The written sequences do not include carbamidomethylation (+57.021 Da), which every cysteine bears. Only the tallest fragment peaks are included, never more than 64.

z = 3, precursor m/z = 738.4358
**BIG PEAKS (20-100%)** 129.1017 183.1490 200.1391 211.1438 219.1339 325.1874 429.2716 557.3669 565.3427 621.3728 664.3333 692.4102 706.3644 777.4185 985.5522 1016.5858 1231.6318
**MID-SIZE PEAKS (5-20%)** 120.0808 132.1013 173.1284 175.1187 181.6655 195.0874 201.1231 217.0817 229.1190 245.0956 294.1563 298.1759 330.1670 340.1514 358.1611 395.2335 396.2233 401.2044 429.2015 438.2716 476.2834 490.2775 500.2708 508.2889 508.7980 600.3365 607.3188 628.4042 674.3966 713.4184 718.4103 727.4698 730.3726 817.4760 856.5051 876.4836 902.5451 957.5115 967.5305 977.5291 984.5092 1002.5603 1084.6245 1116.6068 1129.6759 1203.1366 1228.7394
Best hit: GHVTLLAPINLVEEVAKPISL 99%
Molecular formula: C102H173N25O29
Calculated monoisotopic mass: 2212.2831 Da
Matched intensity: 62%
Bond coverage: 17 of 20
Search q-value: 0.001
Protein: ATP synthase subunit a (atpB, P9WPV7)
Taxon: Mycobacterium tuberculosis
Termini: one end was not made by the enzyme
Stretches of unproven order: G1-H2, T4-L5, P18-I19
Assignments: 132.10 -> y1+, 219.13 -> y2+, 429.27 -> y4+, 557.37 -> y5+, 628.40 -> y6+, 727.47 -> y7+, 856.51 -> y8+, 985.55 -> y9+, 1084.62 -> y10+, 195.09 -> b2+, 294.16 -> b3+, 508.29 -> b5+, 621.37 -> b6+, 692.41 -> b7+, 395.23 -> b8++, 902.55 -> b9+, 1016.59 -> b10+, 508.80 -> b10++, 1129.68 -> b11+, 565.34 -> b11++, 1228.74 -> b12+, 201.12 -> y2-H2O+, 490.28 -> b5-H2O+, 674.40 -> b7-H2O+, 183.15 -> int PI-CO, 200.14 -> int AK, 211.14 -> int PI, 229.12 -> int VE, 298.18 -> int PIS, 325.19 -> int PIN, 340.15 -> int VEE-H2O, 358.16 -> int VEE, 396.22 -> int APIN, 438.27 -> int PINL

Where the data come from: Sample source (organism): Mycobacterium tuberculosis H37Rv. The protein sample was treated with trypsin for digestion. Spectra from Orbitrap Eclipse.